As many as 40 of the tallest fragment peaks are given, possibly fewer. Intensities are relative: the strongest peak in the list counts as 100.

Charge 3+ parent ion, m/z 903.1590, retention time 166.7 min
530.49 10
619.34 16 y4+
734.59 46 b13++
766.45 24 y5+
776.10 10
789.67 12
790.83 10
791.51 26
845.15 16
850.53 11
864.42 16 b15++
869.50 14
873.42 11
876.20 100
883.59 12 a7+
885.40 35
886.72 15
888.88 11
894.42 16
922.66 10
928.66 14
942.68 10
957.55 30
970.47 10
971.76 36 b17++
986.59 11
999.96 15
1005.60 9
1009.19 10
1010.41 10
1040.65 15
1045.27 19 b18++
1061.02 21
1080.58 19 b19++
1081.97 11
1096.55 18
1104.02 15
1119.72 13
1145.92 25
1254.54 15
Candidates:
- [+229.1629]-DPSLVVAGEALDALFDVFADGK[+229.1629]	0.60
Precursor neutral mass: 2706.455 Da

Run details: The sample material stems from Homo sapiens. The sample: fraction: 17. Enzyme used for proteolysis: trypsin. Setup: Orbitrap Fusion Lumos, CID. Fragment m/z values are accurate only to about 0.5.